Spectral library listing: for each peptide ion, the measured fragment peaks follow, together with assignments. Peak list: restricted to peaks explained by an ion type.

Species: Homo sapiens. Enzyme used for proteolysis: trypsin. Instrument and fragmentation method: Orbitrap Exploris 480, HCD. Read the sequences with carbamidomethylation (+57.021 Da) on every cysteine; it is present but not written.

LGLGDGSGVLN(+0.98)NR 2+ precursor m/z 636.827
143.12 17 a(2)
171.11 31 b(2)
175.12 19 y(1)
228.13 13 internal GLG
289.16 97 y(2)
404.19 34 y(3)
517.27 40 y(4)
551.77 12 y(11) 2+
571.27 12 y(12)-H2O 2+
627.82 24 precursor-H2O 2+
673.36 39 y(6)
760.39 20 y(7)
817.41 64 y(8)
932.44 31 y(9)
989.46 100 y(10)
1159.56 21 y(12)
How sure: 95%

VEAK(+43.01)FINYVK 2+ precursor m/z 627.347
120.08 19 imm. F
129.10 15 y(1)-H2O
130.09 9 y(1)-NH3
136.08 10 imm. Y
147.11 22 y(1)
173.09 5 internal EA-CO
183.08 4 internal EA-H2O
201.09 5 internal EA
201.12 75 a(2)
229.12 82 b(2)
243.14 10 internal AK(+43.01)
246.18 10 y(2)
278.11 4 internal NY
300.16 15 b(3)
377.18 3 internal NYV
391.20 3 internal INY
392.22 4 y(6) 2+
409.25 9 y(3)
469.26 5 y(7)-NH3 2+
471.25 5 b(4)
477.77 3 y(7) 2+
513.29 7 y(8) 2+
523.29 35 y(4)
538.26 5 internal FINY
636.37 38 y(5)
766.41 3 y(6)-NH3
783.44 100 y(6)
937.51 16 y(7)-NH3
954.53 13 y(7)
1008.55 48 y(8)-NH3
1025.57 40 y(8)
1137.59 12 y(9)-NH3
1154.62 5 y(9)
How sure: 90%